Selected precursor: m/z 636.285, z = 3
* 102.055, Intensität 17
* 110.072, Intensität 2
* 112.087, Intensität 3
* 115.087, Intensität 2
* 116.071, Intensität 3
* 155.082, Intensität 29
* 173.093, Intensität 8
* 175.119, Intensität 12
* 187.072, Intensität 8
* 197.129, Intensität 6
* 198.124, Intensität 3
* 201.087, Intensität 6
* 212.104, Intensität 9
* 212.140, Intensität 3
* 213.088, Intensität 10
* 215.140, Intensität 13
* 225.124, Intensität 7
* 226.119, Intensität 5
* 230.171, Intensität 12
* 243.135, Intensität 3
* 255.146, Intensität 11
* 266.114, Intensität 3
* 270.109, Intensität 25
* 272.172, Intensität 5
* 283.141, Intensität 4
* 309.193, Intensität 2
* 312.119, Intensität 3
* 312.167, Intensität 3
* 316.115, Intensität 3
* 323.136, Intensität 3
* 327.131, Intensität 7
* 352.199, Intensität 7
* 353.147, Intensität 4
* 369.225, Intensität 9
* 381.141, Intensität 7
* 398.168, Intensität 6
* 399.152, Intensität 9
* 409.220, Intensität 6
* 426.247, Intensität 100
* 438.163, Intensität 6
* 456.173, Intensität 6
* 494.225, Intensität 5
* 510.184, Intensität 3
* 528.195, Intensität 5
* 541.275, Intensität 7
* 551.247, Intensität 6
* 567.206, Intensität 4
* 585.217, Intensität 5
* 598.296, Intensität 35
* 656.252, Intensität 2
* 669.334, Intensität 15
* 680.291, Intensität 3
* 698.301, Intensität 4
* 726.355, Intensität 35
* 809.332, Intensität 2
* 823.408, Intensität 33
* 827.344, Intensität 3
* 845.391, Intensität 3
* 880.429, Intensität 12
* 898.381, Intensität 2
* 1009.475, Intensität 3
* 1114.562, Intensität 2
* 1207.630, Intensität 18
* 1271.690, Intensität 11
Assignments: [(102.06, "a1"), (112.09, "imm R-17"), (155.08, "GP internal"), (173.09, "EA-28 internal"), (175.12, "y1"), (187.07, "GE internal"), (201.09, "EA internal"), (212.10, "GPG internal"), (213.09, "PD internal"), (215.14, "a2"), (225.12, "b2-18"), (226.12, "PGA internal"), (243.14, "b2"), (255.15, "y2-17"), (270.11, "GPD internal"), (272.17, "y2"), (283.14, "GPGA internal"), (316.12, "GEE internal"), (327.13, "GPDG internal"), (352.20, "y3-17"), (369.23, "y3"), (398.17, "PGAGD internal"), (399.15, "PDGE internal"), (409.22, "y4-17"), (426.25, "y4"), (494.23, "b5-18"), (528.20, "PDGEE internal"), (541.28, "y5"), (551.25, "b6-18"), (598.30, "y6"), (669.33, "y7"), (680.29, "b7-18"), (698.30, "b7"), (726.36, "y8"), (809.33, "b8-18"), (823.41, "y9"), (827.34, "b8"), (880.43, "y10"), (898.38, "b9"), (1009.48, "y11")]
Call: ELGPDGEEAEGPGAGDGPPR 99%
Modified residues: none
Theoretical neutral mass: 1905.8341 Da
Share of listed intensity explained: 81%
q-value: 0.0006
Protein's organism: Homo sapiens
Observed mass: 1905.833 Da

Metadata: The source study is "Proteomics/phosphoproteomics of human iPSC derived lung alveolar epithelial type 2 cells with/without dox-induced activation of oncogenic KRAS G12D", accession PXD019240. In terms of species, the sample is from Homo sapiens. The sample: strain: iPSC line with NKX2-1 GFP and SFTPC tdTomato reporters; material: iPSC-derived alveolar epithelial type 2 cells; genotype: doxycycline-inducible KRAS G12D in AAVS1; extract: whole proteome; tmt mix: doxycycline vs vehicle. Digestion: trypsin. Spectra from Q Exactive HF-X. These are deconvoluted peaks, so an ion of higher charge, the precursor included, can appear at its 1+ m/z.